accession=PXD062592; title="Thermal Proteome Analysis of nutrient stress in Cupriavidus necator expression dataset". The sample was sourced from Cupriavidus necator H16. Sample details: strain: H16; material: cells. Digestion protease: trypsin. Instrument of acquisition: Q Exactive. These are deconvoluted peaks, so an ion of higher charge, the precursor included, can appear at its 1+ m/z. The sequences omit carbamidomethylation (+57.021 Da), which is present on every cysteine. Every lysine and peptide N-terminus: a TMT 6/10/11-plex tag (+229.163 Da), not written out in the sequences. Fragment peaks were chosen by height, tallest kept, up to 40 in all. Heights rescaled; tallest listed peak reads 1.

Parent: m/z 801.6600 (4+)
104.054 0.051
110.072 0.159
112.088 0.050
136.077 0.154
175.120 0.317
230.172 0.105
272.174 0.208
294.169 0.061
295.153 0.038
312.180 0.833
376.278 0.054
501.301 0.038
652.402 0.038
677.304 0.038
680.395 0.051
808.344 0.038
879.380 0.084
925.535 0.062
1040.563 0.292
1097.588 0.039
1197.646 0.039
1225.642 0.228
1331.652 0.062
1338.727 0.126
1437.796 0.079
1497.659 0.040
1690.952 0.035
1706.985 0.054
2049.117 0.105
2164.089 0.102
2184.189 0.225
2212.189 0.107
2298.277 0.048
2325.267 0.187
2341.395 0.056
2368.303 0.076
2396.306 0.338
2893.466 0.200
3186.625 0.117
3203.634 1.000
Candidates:
#1 DRPVVEDGQIVIRPMNYLAMSYDHR, 0.99
Modifications: only the fixed ones | Precursor mass error: -3.4 ppm | Cleavages seen: 15 of 24 | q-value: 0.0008 | Protein match: Dihydrolipoyllysine-residue succinyltransferase component of 2-oxoglutarate dehydrogenase complex (sucB, P52993) | Protein positions: 364-388 | Precursor neutral mass: 3202.611 Da | Residues whose order the peaks leave open: D1-R2, P3-E6, I12-R13, P14-N16, S21-D23
Peak annotations: 3203.63 = precursor, 312.18 = y2, 2396.31 = b19, 175.12 = y1, 1040.56 = b7, 1225.64 = b9, 2184.19 = a17, 2325.27 = b18, 110.07 = H immonium, 136.08 = Y immonium, 1338.73 = b10, 2212.19 = b17, 230.17 = tag ion, 2049.12 = b16, 2164.09 = y18, 879.38 = y7, 1437.80 = b11, 2368.30 = a19, 925.54 = b6, 294.17 = y2-H2O, 1706.99 = b13, 104.05 = M immonium, 680.40 = b4-NH3, 112.09 = R-NH3 immonium, 1497.66 = y12, 1097.59 = b8, 1197.65 = a9, 295.15 = y2-NH3, 677.30 = y5, 501.30 = b2, 808.34 = y6